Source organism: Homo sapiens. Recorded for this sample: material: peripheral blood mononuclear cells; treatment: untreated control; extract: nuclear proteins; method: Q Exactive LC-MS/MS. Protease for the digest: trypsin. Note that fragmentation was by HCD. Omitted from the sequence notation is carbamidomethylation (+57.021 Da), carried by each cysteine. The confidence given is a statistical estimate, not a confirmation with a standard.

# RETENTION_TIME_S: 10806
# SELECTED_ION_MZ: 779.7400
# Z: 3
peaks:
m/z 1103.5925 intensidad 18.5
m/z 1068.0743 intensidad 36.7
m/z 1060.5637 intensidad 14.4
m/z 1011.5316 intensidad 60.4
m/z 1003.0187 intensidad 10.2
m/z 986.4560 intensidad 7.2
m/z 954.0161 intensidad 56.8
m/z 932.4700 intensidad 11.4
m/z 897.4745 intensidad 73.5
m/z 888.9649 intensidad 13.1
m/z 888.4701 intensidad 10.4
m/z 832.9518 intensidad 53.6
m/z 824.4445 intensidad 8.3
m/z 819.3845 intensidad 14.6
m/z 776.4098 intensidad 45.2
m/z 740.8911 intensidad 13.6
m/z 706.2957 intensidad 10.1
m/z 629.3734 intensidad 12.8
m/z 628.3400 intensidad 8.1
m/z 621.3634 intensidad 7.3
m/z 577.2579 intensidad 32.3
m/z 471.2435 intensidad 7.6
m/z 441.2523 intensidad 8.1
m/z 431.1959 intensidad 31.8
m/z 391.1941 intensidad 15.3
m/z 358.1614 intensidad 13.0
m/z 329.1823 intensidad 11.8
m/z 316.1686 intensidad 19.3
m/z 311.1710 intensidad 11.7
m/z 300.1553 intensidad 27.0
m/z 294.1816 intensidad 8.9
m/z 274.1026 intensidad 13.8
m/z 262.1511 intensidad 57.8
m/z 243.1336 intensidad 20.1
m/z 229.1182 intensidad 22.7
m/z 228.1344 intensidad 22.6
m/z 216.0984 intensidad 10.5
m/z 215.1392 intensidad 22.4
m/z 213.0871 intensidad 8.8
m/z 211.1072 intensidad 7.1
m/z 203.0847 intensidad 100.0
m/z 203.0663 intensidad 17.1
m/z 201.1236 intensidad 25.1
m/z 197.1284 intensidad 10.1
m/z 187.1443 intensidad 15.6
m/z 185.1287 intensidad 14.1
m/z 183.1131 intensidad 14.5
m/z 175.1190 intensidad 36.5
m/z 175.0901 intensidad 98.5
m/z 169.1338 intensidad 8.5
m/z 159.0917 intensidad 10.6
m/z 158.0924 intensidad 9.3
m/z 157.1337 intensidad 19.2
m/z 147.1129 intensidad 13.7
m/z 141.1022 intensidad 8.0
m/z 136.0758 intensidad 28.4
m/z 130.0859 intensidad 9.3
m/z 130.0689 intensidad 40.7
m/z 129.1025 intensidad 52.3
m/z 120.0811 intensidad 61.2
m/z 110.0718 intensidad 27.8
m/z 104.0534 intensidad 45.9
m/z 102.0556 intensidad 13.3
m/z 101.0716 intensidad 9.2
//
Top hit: MALDIEIATYRKLLEGEESR
Reliability: high, 99%
Alternatives: none in contention
Formula: C101H169N27O34S
Monoisotopic mass: 2336.2046 Da
Precursor mass error: -2.7 ppm
Matched intensity: 72%
Cleavages seen: 16 of 19
Residues the ladder does not order: T9-R11, G16-E17
Peak annotations:
102.0556: imm E
104.0534: imm M
136.0758: imm Y
157.1337: AL-CO internal
158.0924: y(1)-NH3
175.0901: a(2)
175.1190: y(1)
185.1287: AL internal
201.1236: LD-CO internal
203.0847: b(2)
215.1392: IE-CO internal
229.1182: LD internal
243.1336: IE internal
262.1511: y(2)
300.1553: ALD internal
316.1686: b(3)
358.1614: DIE internal
391.1941: y(3)
431.1959: b(4)
471.2435: LDIE internal
577.2579: y(5)
706.2957: y(6)
740.8911: y(12) 2+
776.4098: y(13) 2+
819.3845: y(7)
824.4445: y(14)-NH3 2+
832.9518: y(14) 2+
888.4701: y(15)-H2O 2+
888.9649: y(15)-NH3 2+
897.4745: y(15) 2+
932.4700: y(8)
954.0161: y(16) 2+
1003.0187: y(17)-NH3 2+
1011.5316: y(17) 2+
1060.5637: y(9)
1068.0743: y(18) 2+
1103.5925: y(19) 2+